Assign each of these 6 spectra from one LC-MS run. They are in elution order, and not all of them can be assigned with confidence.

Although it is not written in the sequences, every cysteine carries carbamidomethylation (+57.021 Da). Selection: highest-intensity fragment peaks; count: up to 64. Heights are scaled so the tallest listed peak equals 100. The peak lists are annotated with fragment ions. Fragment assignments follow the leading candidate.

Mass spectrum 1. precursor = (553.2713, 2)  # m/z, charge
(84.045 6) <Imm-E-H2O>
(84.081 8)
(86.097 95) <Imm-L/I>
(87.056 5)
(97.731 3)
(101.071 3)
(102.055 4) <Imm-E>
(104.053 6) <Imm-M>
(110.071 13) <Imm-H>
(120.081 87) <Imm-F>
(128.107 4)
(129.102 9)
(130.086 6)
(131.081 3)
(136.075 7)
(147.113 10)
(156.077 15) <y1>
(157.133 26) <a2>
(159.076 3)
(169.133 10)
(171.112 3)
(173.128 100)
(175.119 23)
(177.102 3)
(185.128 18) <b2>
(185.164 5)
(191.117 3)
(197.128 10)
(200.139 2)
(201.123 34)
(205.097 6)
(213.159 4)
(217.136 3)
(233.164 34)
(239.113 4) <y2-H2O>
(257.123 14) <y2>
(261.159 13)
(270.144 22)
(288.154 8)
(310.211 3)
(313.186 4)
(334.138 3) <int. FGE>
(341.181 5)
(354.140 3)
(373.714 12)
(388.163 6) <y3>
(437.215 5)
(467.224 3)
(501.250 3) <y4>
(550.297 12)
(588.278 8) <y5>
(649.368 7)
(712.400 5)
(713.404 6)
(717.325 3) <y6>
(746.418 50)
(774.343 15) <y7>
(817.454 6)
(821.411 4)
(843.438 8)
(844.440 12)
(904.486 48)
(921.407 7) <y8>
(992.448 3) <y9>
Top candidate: LAFGESLMTH [99%]
Bonds covered: 9 of 9
Source protein: Bleomycin hydrolase (Blmh, Q8R016)
Organism: Mus musculus

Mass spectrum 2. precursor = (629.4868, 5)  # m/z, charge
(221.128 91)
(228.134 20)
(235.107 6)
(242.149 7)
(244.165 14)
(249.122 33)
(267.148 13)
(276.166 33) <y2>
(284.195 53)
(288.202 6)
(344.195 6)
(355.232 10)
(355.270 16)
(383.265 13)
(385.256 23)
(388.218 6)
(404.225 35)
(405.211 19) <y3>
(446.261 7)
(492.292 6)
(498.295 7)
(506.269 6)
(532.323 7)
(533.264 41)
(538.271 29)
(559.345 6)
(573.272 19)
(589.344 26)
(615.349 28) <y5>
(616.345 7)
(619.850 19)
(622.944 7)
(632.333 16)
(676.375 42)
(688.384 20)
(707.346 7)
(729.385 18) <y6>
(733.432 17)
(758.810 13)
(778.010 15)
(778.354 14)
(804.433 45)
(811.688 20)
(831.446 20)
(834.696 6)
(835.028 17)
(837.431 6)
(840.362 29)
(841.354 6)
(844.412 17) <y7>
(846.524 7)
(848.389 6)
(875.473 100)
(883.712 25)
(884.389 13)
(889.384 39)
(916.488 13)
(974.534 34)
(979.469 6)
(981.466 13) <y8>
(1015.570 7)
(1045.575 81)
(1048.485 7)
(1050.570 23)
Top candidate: VDNSSLTGESEPQTRSPDCTHDNPLETR as its M+1 isotope [60%]; something unlisted [40%]

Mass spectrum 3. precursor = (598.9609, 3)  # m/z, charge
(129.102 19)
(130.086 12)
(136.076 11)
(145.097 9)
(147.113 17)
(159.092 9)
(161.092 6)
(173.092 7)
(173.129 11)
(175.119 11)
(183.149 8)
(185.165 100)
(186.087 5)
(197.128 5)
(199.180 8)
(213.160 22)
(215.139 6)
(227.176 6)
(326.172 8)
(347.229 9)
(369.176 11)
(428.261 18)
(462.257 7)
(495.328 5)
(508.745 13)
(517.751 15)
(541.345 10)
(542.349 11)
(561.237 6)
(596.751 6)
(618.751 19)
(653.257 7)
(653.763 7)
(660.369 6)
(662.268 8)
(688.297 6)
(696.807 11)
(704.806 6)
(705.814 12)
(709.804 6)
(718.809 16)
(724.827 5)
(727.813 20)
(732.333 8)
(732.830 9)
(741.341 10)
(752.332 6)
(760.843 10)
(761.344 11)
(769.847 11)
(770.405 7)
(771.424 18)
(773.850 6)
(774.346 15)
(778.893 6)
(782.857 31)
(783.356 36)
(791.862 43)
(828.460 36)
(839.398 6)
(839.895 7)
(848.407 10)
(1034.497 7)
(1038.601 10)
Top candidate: no confident match

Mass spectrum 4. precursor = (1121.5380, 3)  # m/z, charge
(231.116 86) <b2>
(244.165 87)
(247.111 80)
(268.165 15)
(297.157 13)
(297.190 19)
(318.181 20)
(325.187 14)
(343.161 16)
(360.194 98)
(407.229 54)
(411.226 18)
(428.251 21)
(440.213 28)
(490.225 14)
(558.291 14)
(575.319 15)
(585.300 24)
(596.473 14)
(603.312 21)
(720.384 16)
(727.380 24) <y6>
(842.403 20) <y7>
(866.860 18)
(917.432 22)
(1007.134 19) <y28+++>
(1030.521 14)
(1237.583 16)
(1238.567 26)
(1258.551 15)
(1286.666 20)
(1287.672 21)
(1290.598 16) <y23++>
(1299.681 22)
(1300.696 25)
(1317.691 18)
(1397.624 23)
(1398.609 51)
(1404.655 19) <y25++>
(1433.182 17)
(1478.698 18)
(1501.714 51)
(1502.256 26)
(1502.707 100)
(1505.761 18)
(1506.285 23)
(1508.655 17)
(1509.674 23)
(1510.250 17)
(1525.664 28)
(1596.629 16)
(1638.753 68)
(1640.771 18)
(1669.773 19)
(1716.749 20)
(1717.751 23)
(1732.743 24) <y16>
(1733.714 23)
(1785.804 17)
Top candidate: MVIPGGIDVN[+0.9840]TYLQKPSQGM[+15.9949]TSADDFFQGTK [35%]; MVIPGGIDVNTYLQ[+0.9840]KPSQGM[+15.9949]TSADDFFQGTK [10%]; M[+15.9949]VIPGGIDVN[+0.9840]TYLQKPSQGMTSADDFFQGTK [5%]; something unlisted [50%]

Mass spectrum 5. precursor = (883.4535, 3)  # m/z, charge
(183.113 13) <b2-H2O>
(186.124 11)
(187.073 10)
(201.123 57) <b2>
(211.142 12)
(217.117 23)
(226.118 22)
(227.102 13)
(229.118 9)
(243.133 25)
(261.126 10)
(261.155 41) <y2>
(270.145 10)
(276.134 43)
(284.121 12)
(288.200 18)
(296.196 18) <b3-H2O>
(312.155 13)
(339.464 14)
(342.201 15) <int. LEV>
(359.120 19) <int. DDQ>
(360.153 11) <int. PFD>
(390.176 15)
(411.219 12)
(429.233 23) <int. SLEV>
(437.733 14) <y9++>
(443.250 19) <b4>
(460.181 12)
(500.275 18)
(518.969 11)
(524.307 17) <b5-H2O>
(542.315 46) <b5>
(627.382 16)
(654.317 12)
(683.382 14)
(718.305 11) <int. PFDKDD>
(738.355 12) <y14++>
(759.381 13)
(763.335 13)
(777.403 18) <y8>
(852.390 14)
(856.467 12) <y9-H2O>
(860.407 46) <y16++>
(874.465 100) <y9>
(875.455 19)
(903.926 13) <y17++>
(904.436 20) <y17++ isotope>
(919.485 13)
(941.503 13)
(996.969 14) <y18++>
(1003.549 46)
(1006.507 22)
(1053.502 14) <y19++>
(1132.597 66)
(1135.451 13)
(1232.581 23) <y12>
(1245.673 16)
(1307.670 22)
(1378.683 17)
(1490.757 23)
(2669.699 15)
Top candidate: LSLEVIWSPFDKDDQPSAASTVNK as its M+1 isotope [90%]
Bonds covered: 11 of 23
Source protein: Rho family-interacting cell polarization regulator 1 (Ripor1, Q68FE6)
Organism: Mus musculus

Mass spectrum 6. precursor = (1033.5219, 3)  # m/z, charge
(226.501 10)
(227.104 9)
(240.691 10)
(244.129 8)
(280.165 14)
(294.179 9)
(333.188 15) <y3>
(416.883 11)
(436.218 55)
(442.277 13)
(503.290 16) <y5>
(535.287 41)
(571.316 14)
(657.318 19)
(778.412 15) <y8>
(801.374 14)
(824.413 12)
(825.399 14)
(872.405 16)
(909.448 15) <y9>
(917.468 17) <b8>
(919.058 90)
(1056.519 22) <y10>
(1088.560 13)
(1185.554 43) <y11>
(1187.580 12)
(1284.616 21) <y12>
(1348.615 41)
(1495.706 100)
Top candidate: FLPEGYPIPLDLEQQAVEFMSTSAVASR as its M+3 isotope [90%]
Bonds covered: 8 of 27
Source protein: CRK SH3-binding GNRP (Rapgef1, Q3UHC1)
Organism: Mus musculus

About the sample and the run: The sample was taken from Mus musculus. Recorded for this sample: material: whole brain; genotype: microglia-specific Grb2 knockout (Cx3cr1-Cre Grb2 fl/fl); health: hydrocephalus. The peptides come from proteins digested with trypsin. The spectra come from Q Exactive Plus, and fragmentation was by HCD.